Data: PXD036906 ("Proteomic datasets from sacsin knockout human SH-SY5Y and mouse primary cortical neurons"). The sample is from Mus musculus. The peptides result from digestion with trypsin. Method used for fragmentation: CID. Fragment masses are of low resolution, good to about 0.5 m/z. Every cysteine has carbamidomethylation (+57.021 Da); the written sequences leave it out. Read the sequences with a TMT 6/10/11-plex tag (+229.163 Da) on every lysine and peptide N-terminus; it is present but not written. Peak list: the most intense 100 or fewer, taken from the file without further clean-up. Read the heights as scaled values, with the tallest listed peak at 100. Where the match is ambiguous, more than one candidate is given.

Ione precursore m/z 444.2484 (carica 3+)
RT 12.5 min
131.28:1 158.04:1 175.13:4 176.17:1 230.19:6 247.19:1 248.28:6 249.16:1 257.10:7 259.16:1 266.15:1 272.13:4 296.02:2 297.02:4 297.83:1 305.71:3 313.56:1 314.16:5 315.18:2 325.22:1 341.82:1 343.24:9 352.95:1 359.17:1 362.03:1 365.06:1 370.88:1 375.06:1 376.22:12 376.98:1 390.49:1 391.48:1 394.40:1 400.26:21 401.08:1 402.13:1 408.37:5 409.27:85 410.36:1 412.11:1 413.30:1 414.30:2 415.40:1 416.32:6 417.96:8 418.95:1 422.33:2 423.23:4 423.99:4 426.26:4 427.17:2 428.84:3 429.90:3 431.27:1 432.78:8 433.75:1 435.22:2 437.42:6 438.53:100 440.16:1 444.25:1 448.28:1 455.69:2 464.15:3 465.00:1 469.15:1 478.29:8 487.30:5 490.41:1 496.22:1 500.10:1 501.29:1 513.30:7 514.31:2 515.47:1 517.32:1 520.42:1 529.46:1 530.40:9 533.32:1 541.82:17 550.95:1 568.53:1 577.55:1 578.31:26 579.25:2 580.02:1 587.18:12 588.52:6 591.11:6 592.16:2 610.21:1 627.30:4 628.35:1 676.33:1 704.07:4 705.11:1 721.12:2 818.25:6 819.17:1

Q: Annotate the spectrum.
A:
376.22  y(1) +K
513.30  y(2) +H
257.10  y(2)^2
627.30  y(3) +N
591.11  b(4)
818.25  b(6) +IN
409.27  b(6)^2
478.29  b(7)^2 +H
438.53  precursor-H2O^3
514.31  y(2) iso1
592.16  b(4) iso1
628.35  y(3) iso1
819.17  b(6) iso1

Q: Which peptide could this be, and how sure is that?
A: SGGCINHK
Confidence in the match: 90%